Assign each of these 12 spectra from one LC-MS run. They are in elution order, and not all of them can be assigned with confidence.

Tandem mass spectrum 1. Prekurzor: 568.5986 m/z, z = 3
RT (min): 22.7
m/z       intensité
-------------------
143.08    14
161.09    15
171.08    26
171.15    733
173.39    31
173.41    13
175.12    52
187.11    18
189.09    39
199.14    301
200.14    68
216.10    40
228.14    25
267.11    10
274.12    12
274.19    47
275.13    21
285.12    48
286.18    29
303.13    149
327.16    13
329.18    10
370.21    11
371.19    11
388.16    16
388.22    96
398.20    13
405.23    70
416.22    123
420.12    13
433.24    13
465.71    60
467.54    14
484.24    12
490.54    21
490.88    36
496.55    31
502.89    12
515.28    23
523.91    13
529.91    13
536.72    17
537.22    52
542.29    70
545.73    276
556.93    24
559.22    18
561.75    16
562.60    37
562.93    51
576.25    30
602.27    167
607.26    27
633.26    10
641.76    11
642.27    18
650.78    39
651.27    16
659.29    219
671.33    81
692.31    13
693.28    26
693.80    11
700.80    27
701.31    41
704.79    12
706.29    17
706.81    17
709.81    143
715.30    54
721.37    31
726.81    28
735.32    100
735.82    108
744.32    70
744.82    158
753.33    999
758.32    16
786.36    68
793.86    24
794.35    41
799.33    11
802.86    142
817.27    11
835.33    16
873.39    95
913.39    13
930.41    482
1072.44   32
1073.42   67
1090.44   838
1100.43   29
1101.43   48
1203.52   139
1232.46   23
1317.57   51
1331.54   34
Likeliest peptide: VVSTNIC[Carbamidomethyl]GSDQ[Deamidated]HMVR [almost certain, 99%]
Elemental formula: C68H114N22O25S2 | Error: -1.6 ppm | Order not fixed by the main ion series: none
Ion assignments: 175.12 (y1), 274.19 (y2), 405.23 (y3), 542.29 (y4), 671.33 (y5), 786.36 (y6), 873.39 (y7), 930.41 (y8), 465.71 (y8(2+)), 1090.44 (y9), 545.73 (y9(2+)), 1203.52 (y10), 602.27 (y10(2+)), 1317.57 (y11), 659.29 (y11(2+)), 709.81 (y12(2+)), 753.33 (y13(2+)), 802.86 (y14(2+)), 199.14 (b2), 286.18 (b3), 913.39 (y8-NH3), 1072.44 (y9-H2O), 1073.42 (y9-NH3), 536.72 (y9-H2O(2+)), 537.22 (y9-NH3(2+)), 650.78 (y11-NH3(2+)), 700.80 (y12-H2O(2+)), 744.32 (y13-H2O(2+)), 744.82 (y13-NH3(2+)), 793.86 (y14-H2O(2+)), 794.35 (y14-NH3(2+)), 484.24 (b5-NH3), 171.15 (a2), 562.60 (prec-H2O(3+)), 562.93 (prec-NH3(3+)), 161.09 (internal ST-CO), 171.08 (internal ST-H2O), 187.11 (internal VS), 189.09 (internal ST), 200.14 (internal NI-CO), 216.10 (internal TN), 228.14 (internal NI), 267.11 (internal Q[Deamidated]H), 274.12 (internal IC[Carbamidomethyl]), 285.12 (internal STN-H2O), 303.13 (internal STN), 329.18 (internal TNI), 388.16 (internal NIC[Carbamidomethyl]), 416.22 (internal STNI), 420.12 (internal C[Carbamidomethyl]GSD), 701.31 (y12-H2O(2+) iso1)

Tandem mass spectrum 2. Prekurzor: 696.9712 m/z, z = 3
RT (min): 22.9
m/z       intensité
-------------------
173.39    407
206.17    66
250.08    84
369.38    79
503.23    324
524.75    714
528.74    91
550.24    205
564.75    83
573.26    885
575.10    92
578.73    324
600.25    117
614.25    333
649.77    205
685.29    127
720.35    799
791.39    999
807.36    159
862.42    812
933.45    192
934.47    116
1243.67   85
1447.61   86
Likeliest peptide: HGPTYGGHPTC[Trioxidation]AAAGLTNC[Carbamidomethyl]R [about even, 40%] or another sequence or form [about even, 60%]
Ion assignments: 550.24 (y4), 720.35 (y6), 791.39 (y7), 862.42 (y8), 933.45 (y9), 807.36 (b8), 503.23 (b10(2+)), 578.73 (b11(2+)), 614.25 (b12(2+)), 649.77 (b13(2+)), 685.29 (b14(2+))

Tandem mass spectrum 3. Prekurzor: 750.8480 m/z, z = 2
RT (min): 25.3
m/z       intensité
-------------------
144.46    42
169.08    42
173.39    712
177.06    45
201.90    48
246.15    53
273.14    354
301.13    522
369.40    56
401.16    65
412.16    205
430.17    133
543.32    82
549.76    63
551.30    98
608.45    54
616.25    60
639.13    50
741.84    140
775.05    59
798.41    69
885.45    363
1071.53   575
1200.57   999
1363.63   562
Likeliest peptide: HYEWSN[Ammonia-loss]GTPVTAR [more likely than not, 70%] or another sequence or form [less likely, 30%]
Ion assignments: 246.15 (y2), 543.32 (y5), 798.41 (y8), 885.45 (y9), 1071.53 (y10), 1200.57 (y11), 1363.63 (y12), 301.13 (b2), 430.17 (b3), 616.25 (b4), 412.16 (b3-H2O), 273.14 (a2), 741.84 (prec-H2O(2+))

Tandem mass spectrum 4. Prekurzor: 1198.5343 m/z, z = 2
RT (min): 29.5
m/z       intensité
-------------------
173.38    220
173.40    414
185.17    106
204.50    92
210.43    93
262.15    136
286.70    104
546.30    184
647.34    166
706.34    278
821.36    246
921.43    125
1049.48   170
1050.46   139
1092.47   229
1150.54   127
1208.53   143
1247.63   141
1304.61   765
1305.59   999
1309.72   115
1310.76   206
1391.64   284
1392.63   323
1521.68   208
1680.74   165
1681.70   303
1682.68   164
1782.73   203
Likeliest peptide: LVNGVMTC[Carbamidomethyl]ESPGTGATN[Deamidated]C[Carbamidomethyl]GAGVSR [highly likely, 85%] or another sequence or form [less likely, 15%]
Elemental formula: C94H158N30O37S3 | Error: -1.1 ppm | Order not fixed by the main ion series: L1-V2, N3-M6, G12-T13, G14-T16, G19-V22, S23-R24
Ion assignments: 262.15 (y2), 546.30 (y6), 706.34 (y7), 821.36 (y8), 1050.46 (y11), 1208.53 (y13), 1305.59 (y14), 1392.63 (y15), 1521.68 (y16), 1681.70 (y17), 1782.73 (y18), 1092.47 (y22(2+)), 185.17 (a2)

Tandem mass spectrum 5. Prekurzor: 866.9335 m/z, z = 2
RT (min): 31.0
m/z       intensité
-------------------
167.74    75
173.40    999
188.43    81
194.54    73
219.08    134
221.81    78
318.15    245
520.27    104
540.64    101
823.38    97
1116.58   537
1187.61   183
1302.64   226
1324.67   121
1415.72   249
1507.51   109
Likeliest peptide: M[Oxidation]AVLDAPPGM[Dioxidation]SVQQIK [less likely, 35%] or another sequence or form [more likely than not, 65%]
Ion assignments: 1116.58 (y10), 1187.61 (y11), 1302.64 (y12), 1415.72 (y13), 219.08 (b2), 318.15 (b3)

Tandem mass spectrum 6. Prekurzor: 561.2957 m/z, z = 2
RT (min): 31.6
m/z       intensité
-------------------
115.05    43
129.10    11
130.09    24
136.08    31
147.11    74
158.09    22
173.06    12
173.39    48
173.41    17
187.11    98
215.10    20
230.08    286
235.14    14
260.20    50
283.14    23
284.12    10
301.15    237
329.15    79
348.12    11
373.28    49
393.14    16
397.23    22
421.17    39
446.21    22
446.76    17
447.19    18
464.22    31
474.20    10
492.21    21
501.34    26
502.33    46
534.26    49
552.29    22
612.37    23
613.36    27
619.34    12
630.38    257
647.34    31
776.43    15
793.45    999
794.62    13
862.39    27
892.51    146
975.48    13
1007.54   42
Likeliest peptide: GGDVYQQ[Deamidated]LLK [more likely than not, 80%] or GGDVYQ[Deamidated]QLLK [less likely, 20%]
Ion assignments, assuming the first: 147.11 (y1), 260.20 (y2), 373.28 (y3), 502.33 (y4), 630.38 (y5), 793.45 (y6), 397.23 (y6(2+)), 892.51 (y7), 446.76 (y7(2+)), 1007.54 (y8), 115.05 (b2), 230.08 (b3), 329.15 (b4), 492.21 (b5), 862.39 (b8), 975.48 (b9), 129.10 (y1-H2O), 130.09 (y1-NH3), 613.36 (y5-NH3), 474.20 (b5-H2O), 301.15 (a4), 464.22 (a5), 552.29 (prec-H2O(2+)), 173.06 (internal GD), 187.11 (internal DV-CO), 215.10 (internal DV), 421.17 (internal YQQ[Deamidated]), 534.26 (internal YQQ[Deamidated]L), 136.08 (Y immonium)

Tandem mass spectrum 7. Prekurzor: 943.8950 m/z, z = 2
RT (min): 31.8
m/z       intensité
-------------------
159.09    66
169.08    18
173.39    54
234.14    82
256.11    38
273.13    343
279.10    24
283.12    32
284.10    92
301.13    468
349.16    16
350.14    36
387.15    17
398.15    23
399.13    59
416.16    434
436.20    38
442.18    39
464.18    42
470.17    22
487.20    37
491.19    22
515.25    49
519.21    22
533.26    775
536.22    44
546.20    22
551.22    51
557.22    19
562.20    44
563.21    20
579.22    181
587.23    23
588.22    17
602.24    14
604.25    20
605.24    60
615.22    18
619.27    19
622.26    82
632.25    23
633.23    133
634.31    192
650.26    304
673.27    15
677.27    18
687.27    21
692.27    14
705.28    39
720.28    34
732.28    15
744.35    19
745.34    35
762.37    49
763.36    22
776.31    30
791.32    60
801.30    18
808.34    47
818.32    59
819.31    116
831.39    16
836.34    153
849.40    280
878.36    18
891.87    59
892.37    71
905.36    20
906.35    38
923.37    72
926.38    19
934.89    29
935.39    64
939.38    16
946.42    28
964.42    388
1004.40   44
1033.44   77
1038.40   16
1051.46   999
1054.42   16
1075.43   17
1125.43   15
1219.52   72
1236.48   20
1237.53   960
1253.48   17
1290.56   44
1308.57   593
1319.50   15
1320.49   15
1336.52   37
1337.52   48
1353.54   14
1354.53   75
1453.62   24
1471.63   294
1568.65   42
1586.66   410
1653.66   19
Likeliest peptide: NWDYAWSN[Deamidated]SQTPSDSK [almost certain, 99%]
Elemental formula: C82H111N21O31 | Error: -0.0 ppm | Order not fixed by the main ion series: N1-W2, S13-D14, S15-K16
Ion assignments: 234.14 (y2), 436.20 (y4), 533.26 (y5), 634.31 (y6), 762.37 (y7), 849.40 (y8), 964.42 (y9), 1051.46 (y10), 1237.53 (y11), 619.27 (y11(2+)), 1308.57 (y12), 1471.63 (y13), 1586.66 (y14), 301.13 (b2), 416.16 (b3), 579.22 (b4), 650.26 (b5), 836.34 (b6), 923.37 (b7), 1038.40 (b8), 1125.43 (b9), 1253.48 (b10), 1354.53 (b11), 515.25 (y5-H2O), 744.35 (y7-H2O), 745.34 (y7-NH3), 831.39 (y8-H2O), 946.42 (y9-H2O), 1033.44 (y10-H2O), 1219.52 (y11-H2O), 1290.56 (y12-H2O), 1453.62 (y13-H2O), 1568.65 (y14-H2O), 878.36 (y15-NH3(2+)), 283.12 (b2-H2O), 284.10 (b2-NH3), 398.15 (b3-H2O), 399.13 (b3-NH3), 562.20 (b4-NH3), 632.25 (b5-H2O), 633.23 (b5-NH3), 818.32 (b6-H2O), 819.31 (b6-NH3), 905.36 (b7-H2O), 906.35 (b7-NH3), 1336.52 (b11-H2O), 1337.52 (b11-NH3), 273.13 (a2), 551.22 (a4), 622.26 (a5), 808.34 (a6), 934.89 (prec-H2O(2+)), 935.39 (prec-NH3(2+)), 279.10 (internal DY), 350.14 (internal DYA), 387.15 (internal PSDS), 536.22 (internal WDYA), 159.09 (W immonium)

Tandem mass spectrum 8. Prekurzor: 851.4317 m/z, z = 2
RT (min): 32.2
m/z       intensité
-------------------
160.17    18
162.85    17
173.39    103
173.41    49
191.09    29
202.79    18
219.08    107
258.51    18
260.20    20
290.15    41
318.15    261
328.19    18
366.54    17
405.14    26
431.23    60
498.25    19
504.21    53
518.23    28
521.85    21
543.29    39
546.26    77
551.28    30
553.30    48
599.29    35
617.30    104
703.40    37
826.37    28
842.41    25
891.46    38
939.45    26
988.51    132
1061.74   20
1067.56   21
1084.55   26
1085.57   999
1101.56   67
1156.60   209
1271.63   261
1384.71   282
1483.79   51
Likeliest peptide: M[Oxidation]AVLDAPPGMSVQ[Deamidated]QIK [about even, 50%] or M[Oxidation]AVLDAPPGMSVQQ[Deamidated]IK [about even, 45%]
Ion assignments, assuming the first: 260.20 (y2), 703.40 (y6), 891.46 (y8), 988.51 (y9), 1085.57 (y10), 543.29 (y10(2+)), 1156.60 (y11), 1271.63 (y12), 1384.71 (y13), 1483.79 (y14), 219.08 (b2), 318.15 (b3), 431.23 (b4), 546.26 (b5), 617.30 (b6), 1067.56 (y10-H2O), 553.30 (b6-CH4SO), 599.29 (b6-H2O), 191.09 (a2), 290.15 (a3), 328.19 (internal VLD)

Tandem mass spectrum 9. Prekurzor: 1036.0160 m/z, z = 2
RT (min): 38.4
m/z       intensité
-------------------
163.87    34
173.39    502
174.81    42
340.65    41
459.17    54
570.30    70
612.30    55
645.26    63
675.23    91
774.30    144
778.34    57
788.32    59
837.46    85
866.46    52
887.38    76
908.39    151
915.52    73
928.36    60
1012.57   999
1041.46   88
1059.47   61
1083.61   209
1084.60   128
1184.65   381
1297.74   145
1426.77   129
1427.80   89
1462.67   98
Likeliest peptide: VDEDWQ[Deamidated]ITAPPNTLTELK [highly likely, 90%]
Elemental formula: C92H143N21O33 | Error: +0.8 ppm | Order not fixed by the main ion series: V1-D4, P11-K18
Ion assignments: 915.52 (y8), 1012.57 (y9), 1083.61 (y10), 1184.65 (y11), 1297.74 (y12), 1426.77 (y13), 459.17 (b4), 645.26 (b5), 774.30 (b6), 887.38 (b7), 1059.47 (b9), 1041.46 (b9-H2O)

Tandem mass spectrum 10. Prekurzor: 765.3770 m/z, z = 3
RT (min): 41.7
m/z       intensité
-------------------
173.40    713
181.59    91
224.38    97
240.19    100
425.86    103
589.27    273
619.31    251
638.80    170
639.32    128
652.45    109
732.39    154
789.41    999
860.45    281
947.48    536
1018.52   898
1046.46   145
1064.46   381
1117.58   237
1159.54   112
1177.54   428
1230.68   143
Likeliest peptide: EGFTETEAAQLVASAGIEEVSR [highly likely, 90%]
Elemental formula: C97H156N26O38 | Error: +0.8 ppm | Cleavage: one end was not made by the enzyme | Order not fixed by the main ion series: E1-Q10, E18-R22
Ion assignments: 619.31 (y5), 732.39 (y6), 789.41 (y7), 860.45 (y8), 947.48 (y9), 1018.52 (y10), 1117.58 (y11), 1230.68 (y12), 1064.46 (b10), 1177.54 (b11), 1159.54 (b11-H2O)

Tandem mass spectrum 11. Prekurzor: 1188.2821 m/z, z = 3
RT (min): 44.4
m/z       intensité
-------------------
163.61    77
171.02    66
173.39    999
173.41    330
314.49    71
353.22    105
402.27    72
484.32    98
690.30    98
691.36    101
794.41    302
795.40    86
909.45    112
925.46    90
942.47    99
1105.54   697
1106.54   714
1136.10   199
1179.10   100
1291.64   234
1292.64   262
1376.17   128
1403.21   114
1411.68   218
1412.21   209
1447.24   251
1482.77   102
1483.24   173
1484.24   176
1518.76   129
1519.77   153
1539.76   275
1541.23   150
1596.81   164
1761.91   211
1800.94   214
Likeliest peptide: AVSLLNAAAGN[Deamidated]GIAHTMVAPALNLSVPMWGLSGTEK [about even, 40%] or AVSLLNAAAGNGIAHTMVAPALN[Deamidated]LSVPMWGLSGTEK [less likely, 10%] or another sequence or form [about even, 50%]
Ion assignments, assuming the first: 691.36 (y7), 1105.54 (y10), 1291.64 (y12), 1518.76 (y14), 1412.21 (y28(2+)), 1483.24 (y30(2+)), 1596.81 (y32(2+)), 1403.21 (y28-H2O(2+)), 353.22 (b4-H2O), 1106.54 (y10 iso1), 1292.64 (y12 iso1), 1519.77 (y14 iso1)

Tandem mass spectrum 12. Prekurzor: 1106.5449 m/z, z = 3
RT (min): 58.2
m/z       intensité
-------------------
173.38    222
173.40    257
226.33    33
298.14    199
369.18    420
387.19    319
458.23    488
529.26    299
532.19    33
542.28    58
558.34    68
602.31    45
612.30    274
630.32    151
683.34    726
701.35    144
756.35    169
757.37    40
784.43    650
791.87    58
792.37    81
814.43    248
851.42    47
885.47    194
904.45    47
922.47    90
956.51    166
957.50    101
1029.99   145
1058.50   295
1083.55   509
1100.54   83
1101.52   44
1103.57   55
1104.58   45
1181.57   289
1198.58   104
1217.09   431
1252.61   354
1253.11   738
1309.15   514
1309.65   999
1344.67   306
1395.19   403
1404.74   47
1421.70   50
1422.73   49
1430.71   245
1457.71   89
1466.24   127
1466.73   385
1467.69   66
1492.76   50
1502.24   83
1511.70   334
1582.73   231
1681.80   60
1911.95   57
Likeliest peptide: [Formyl]-SLSAAATAIAAFVGFTEVAPTDDPSDPEGTKPR [highly likely, 85%] or another sequence or form [less likely, 15%]
Elemental formula: C145H225N37O52 | Error: +0.9 ppm | Order not fixed by the main ion series: S1-A4, F12-V13, F15-E17, P20-D22, P24-D26, P27-E28, G29-R33
Ion assignments: 558.34 (y5), 784.43 (y7), 1083.55 (y10), 542.28 (y10(2+)), 1198.58 (y11), 1511.70 (y14), 756.35 (y14(2+)), 1582.73 (y15), 791.87 (y15(2+)), 1681.80 (y16), 1029.99 (y19(2+)), 1058.50 (y20(2+)), 1181.57 (y22(2+)), 1217.09 (y23(2+)), 1252.61 (y24(2+)), 1309.15 (y25(2+)), 1344.67 (y26(2+)), 1395.19 (y27(2+)), 1430.71 (y28(2+)), 1466.24 (y29(2+)), 387.19 (b4), 458.23 (b5), 529.26 (b6), 630.32 (b7), 701.35 (b8), 814.43 (b9), 885.47 (b10), 956.51 (b11), 1421.70 (y28-H2O(2+)), 1457.71 (y29-NH3(2+)), 298.14 (b3-H2O), 369.18 (b4-H2O), 612.30 (b7-H2O), 683.34 (b8-H2O), 1100.54 (prec-H2O(3+)), 792.37 (y15(2+) iso1), 1253.11 (y24(2+) iso1), 1309.65 (y25(2+) iso1)

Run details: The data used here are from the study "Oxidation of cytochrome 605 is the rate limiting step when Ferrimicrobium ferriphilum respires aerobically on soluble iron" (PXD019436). The sample originates from Ferrimicrobium acidiphilum DSM 19497. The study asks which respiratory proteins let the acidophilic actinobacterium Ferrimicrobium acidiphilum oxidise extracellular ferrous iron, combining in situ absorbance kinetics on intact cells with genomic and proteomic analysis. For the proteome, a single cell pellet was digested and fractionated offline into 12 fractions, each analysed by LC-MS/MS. The sample: run type: fraction series; strain: DSM 19497; material: cells; fraction: basic reverse phase fraction 07. Protease used: trypsin. The fragmentation method was HCD, and the measurements were made on Orbitrap Fusion.